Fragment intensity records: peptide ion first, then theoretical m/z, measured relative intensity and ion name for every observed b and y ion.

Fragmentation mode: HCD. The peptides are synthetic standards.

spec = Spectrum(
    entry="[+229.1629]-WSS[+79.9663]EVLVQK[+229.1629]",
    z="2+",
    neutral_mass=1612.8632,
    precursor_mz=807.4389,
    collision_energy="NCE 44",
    data={376.28: (1000, "y1"), 416.25: (660, "b1"), 503.28: (170, "b2"), 504.33: (630, "y2"), 603.40: (350, "y3"), 716.49: (230, "y4"), 815.56: (80, "y5")}
)

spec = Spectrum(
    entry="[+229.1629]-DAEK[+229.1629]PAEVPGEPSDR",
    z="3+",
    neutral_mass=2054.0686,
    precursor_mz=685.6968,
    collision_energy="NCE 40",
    data={175.12: (940, "y1"), 290.15: (50, "y2"), 345.20: (340, "b1"), 377.18: (20, "y3"), 379.18: (30, "y7²⁺"), 416.23: (140, "b2"), 451.77: (310, "b4²⁺"), 474.23: (860, "y4"), 500.30: (50, "b5²⁺"), 535.82: (260, "b6²⁺"), 545.28: (330, "b3"), 600.34: (1000, "b7²⁺"), 603.27: (30, "y5"), 649.87: (320, "b8²⁺"), 660.29: (110, "y6"), 726.91: (80, "b10²⁺"), 755.91: (70, "y12²⁺"), 757.35: (590, "y7"), 791.43: (100, "b11²⁺"), 820.43: (20, "y13²⁺"), 855.95: (90, "y14²⁺"), 856.42: (270, "y8"), 902.53: (70, "b4"), 940.99: (60, "b14²⁺"), 985.46: (60, "y9"), 1056.50: (50, "y10"), 1070.62: (20, "b6"), 1153.55: (340, "y11"), 1199.67: (80, "b7"), 1298.74: (30, "b8")}
)

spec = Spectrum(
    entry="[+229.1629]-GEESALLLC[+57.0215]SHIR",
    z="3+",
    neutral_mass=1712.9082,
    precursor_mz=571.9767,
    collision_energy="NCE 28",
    data={175.12: (130, "y1"), 213.13: (20, "y3²⁺"), 256.65: (30, "y4²⁺"), 288.20: (100, "y2"), 336.67: (160, "y5²⁺"), 393.21: (340, "y6²⁺"), 416.23: (20, "b2"), 425.26: (100, "y3"), 449.75: (250, "y7²⁺"), 506.29: (100, "y8²⁺"), 512.29: (340, "y4"), 541.81: (20, "y9²⁺"), 585.33: (10, "y10²⁺"), 632.31: (160, "b4"), 672.32: (1000, "y5"), 703.35: (980, "b5"), 713.86: (50, "b11²⁺"), 714.37: (50, "y12²⁺"), 770.41: (40, "b12²⁺"), 785.41: (760, "y6"), 816.43: (890, "b6"), 898.49: (350, "y7"), 929.51: (340, "b7"), 1011.58: (50, "y8"), 1042.60: (50, "b8")}
)

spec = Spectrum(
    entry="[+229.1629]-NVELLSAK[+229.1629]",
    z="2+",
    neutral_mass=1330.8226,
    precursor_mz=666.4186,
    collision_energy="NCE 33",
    data={344.21: (900, "b1"), 376.28: (570, "y1"), 443.28: (650, "b2"), 447.31: (450, "y2"), 534.34: (990, "y3"), 572.32: (1000, "b3"), 647.43: (640, "y4"), 685.41: (770, "b4"), 760.51: (520, "y5"), 798.49: (530, "b5"), 885.52: (230, "b6"), 889.56: (480, "y6"), 956.56: (100, "b7"), 988.62: (270, "y7")}
)

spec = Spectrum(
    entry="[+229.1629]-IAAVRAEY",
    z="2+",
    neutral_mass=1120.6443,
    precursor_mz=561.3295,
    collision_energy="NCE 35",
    data={182.08: (450, "y1"), 343.25: (560, "b1"), 370.75: (780, "b5²⁺"), 406.27: (130, "b6²⁺"), 414.29: (320, "b2"), 470.79: (820, "b7²⁺"), 485.33: (1000, "b3"), 538.26: (60, "y4"), 584.40: (500, "b4"), 637.33: (70, "y5"), 708.37: (210, "y6"), 779.40: (750, "y7")}
)

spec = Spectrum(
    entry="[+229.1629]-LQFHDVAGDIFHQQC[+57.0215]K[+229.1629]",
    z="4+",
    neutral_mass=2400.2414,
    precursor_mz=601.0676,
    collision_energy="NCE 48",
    data={343.25: (540, "b1"), 376.28: (280, "y1"), 378.22: (180, "b4²⁺"), 435.74: (1000, "b5²⁺"), 465.24: (40, "y5²⁺"), 471.31: (990, "b2"), 485.27: (100, "b6²⁺"), 520.79: (50, "b7²⁺"), 536.31: (230, "y2"), 549.30: (20, "b8²⁺"), 606.81: (130, "b9²⁺"), 618.38: (510, "b3"), 664.36: (130, "y3"), 755.44: (30, "b4"), 792.42: (90, "y4"), 870.47: (50, "b5"), 929.48: (30, "y5"), 1076.55: (10, "y6"), 1212.62: (20, "b9")}
)

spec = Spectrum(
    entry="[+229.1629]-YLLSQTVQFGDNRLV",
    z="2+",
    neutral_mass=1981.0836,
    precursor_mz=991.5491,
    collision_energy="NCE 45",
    data={231.17: (210, "y2"), 387.27: (60, "y3"), 393.23: (1000, "b1"), 501.31: (510, "y4"), 506.32: (540, "b2"), 619.40: (280, "b3"), 673.36: (20, "y6"), 706.43: (130, "b4"), 820.43: (40, "y7"), 834.49: (80, "b5"), 935.54: (70, "b6"), 1034.61: (20, "b7")}
)

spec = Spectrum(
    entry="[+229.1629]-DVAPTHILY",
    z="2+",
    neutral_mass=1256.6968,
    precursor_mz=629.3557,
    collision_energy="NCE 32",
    data={295.17: (20, "y2"), 345.20: (30, "b1"), 425.73: (1000, "b6²⁺"), 444.27: (50, "b2"), 482.28: (220, "b7²⁺"), 515.30: (190, "b3"), 538.82: (50, "b8²⁺"), 612.36: (30, "b4"), 713.40: (520, "b5"), 850.46: (80, "b6")}
)

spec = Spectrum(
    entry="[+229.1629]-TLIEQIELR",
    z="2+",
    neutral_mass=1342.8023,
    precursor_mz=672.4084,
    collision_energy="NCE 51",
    data={175.12: (860, "y1"), 288.20: (540, "y2"), 331.22: (780, "b1"), 417.25: (40, "y3"), 444.30: (1000, "b2"), 530.33: (30, "y4"), 557.39: (570, "b3"), 686.43: (460, "b4"), 787.43: (20, "y6"), 814.49: (130, "b5"), 900.51: (20, "y7"), 1013.60: (10, "y8")}
)

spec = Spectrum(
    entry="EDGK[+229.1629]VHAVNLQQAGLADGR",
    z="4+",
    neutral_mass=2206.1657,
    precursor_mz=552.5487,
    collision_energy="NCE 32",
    data={175.12: (100, "y1"), 232.14: (320, "y2"), 347.17: (120, "y3"), 393.88: (60, "b9³⁺"), 394.21: (50, "y8²⁺"), 418.20: (320, "y4"), 448.25: (70, "b6²⁺"), 474.26: (80, "b11³⁺"), 483.76: (130, "b7²⁺"), 516.95: (80, "b12³⁺"), 531.29: (200, "y5"), 533.30: (220, "b8²⁺"), 540.63: (60, "b13³⁺"), 588.31: (750, "y6"), 590.32: (1000, "b9²⁺"), 646.86: (600, "b10²⁺"), 655.04: (60, "y17³⁺"), 659.35: (410, "y7"), 710.89: (380, "b11²⁺"), 774.92: (110, "y15²⁺"), 787.41: (250, "y8"), 838.95: (100, "b14²⁺")}
)

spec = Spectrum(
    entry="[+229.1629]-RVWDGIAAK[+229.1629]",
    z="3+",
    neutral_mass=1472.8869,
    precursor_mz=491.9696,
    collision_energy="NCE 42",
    data={193.64: (180, "b1²⁺"), 243.17: (60, "b2²⁺"), 336.21: (110, "b3²⁺"), 344.73: (100, "y5²⁺"), 376.28: (350, "y1"), 386.27: (90, "b1"), 393.73: (1000, "b4²⁺"), 422.24: (70, "b5²⁺"), 447.31: (320, "y2"), 478.78: (20, "b6²⁺"), 485.34: (40, "b2"), 514.30: (30, "b7²⁺"), 518.35: (350, "y3"), 631.43: (30, "y4"), 671.42: (50, "b3"), 688.46: (430, "y5"), 786.45: (80, "b4"), 803.48: (20, "y6"), 843.47: (30, "b5")}
)

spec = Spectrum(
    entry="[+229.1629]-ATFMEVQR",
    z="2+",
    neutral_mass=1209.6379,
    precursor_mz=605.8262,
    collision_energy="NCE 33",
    data={175.12: (1000, "y1"), 301.21: (410, "b1"), 303.18: (80, "y2"), 402.25: (690, "y3"), 405.20: (70, "y6²⁺"), 531.29: (50, "y4"), 549.32: (290, "b3"), 662.33: (70, "y5"), 680.36: (250, "b4"), 809.40: (720, "y6"), 908.47: (250, "b6"), 910.45: (200, "y7"), 1036.53: (140, "b7")}
)

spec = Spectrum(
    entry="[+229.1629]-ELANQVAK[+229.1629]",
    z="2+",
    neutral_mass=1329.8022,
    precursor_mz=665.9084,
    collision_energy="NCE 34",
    data={359.21: (1000, "b1"), 376.28: (870, "y1"), 447.31: (1000, "y2"), 472.30: (880, "b2"), 543.33: (770, "b3"), 546.38: (430, "y3"), 674.44: (420, "y4"), 785.44: (730, "b5"), 788.48: (700, "y5"), 859.52: (660, "y6"), 884.50: (660, "b6"), 955.54: (340, "b7"), 972.60: (540, "y7")}
)

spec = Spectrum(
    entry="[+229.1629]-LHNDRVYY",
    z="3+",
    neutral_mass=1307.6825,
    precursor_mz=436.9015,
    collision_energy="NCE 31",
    data={182.08: (530, "y1"), 240.66: (240, "b2²⁺"), 297.68: (70, "b3²⁺"), 343.25: (660, "b1"), 345.14: (120, "y2"), 355.20: (90, "b4²⁺"), 433.25: (1000, "b5²⁺"), 480.31: (220, "b2"), 482.78: (300, "b6²⁺"), 483.73: (70, "y7²⁺"), 564.31: (270, "b7²⁺"), 600.31: (130, "y4"), 709.38: (120, "b4"), 715.34: (250, "y5"), 829.38: (490, "y6")}
)